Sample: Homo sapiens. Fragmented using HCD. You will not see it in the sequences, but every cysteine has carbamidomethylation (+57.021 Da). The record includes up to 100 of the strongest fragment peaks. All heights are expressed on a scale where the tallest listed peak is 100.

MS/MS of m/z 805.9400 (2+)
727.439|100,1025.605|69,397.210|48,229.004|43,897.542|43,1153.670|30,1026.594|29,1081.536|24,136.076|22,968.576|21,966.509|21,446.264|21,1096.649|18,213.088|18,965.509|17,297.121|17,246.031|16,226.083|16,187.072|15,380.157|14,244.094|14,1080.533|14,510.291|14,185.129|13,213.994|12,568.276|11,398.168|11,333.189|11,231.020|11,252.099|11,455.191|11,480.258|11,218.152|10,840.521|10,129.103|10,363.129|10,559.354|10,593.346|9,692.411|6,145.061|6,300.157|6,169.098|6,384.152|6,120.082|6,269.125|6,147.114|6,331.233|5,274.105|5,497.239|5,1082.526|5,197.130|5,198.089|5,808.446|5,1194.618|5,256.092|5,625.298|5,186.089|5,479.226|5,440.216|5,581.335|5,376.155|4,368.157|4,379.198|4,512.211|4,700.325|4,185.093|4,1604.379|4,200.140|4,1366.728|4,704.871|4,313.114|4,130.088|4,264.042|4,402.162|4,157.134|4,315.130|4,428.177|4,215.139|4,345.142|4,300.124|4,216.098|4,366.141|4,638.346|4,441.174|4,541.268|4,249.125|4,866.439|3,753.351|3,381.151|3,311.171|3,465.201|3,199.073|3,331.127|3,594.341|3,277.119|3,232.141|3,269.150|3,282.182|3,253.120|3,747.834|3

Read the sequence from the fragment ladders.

Neutral precursor mass: 1609.865 Da, from m/z 805.9400 at charge 2+.

In the y series, reading runs from the C-terminus and begins at water plus a proton (19.018):
y1 147.114: +128.096 = K
y2 218.152: +71.038 = A
y3 331.233: +113.081 = L/I
y4 446.264: +115.031 = D
y5 559.354: +113.090 = L/I
y7 727.439: +168.085 = a gap consistent with A + P
y8 840.521: +113.082 = L/I
y9 897.542: +57.021 = G
y10 968.576: +71.034 = A
y11 1025.605: +57.029 = G
y12 1096.649: +71.044 = A
y13 1153.670: +57.021 = G
From the last y ion to the whole peptide (MH+): 457.20 = an unresolved gap

Partial sequence: <457.20>GAGAGL<168.085>LDLAK. L is written for L/I.

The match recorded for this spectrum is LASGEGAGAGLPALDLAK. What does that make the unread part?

457.20 Da is LASGE, whose residues add up to 457.217.
168.085 Da is PA, whose residues add up to 168.090.
The whole peptide comes to 1609.868 Da, against 1609.865 measured.

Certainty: near certain
Marked peaks: 727.439 (y7); 1025.605 (y11); 397.210 (internal PALD); 897.542 (y9); 1153.670 (y13); 968.576 (y10); 446.264 (y4); 1096.649 (y12); 185.129 (b2); 568.276 (b7-H2O); 218.152 (y2); 840.521 (y8); 129.103 (y1-H2O); 559.354 (y5); 300.157 (internal ALD); 147.114 (y1); 331.233 (y3); 274.105 (internal SGE); 497.239 (b6-H2O); 198.089 (internal ASG-H2O); 256.092 (internal SGE-H2O); 625.298 (b8-H2O); 186.089 (internal GAG); 440.216 (b5-H2O); 581.335 (internal PALDLA); 200.140 (y2-H2O); 704.871 (y16-H2O++); 130.088 (y1-NH3); 157.134 (a2); 345.142 (internal ASGE); 216.098 (internal ASG); 866.439 (b11-H2O); 753.351 (b10-H2O); 311.171 (b4-H2O); 331.127 (internal SGEG); 282.182 (internal LPA)
Likely interfering peptide: ENATLDGTDVLFTGR (2+, m/z 804.90): 232.141 (y2); 244.094 (b2); 315.130 (b3); 333.189 (y3); 480.258 (y4); 593.346 (y5); 692.411 (y6); 965.509 (y9); 1080.533 (y10)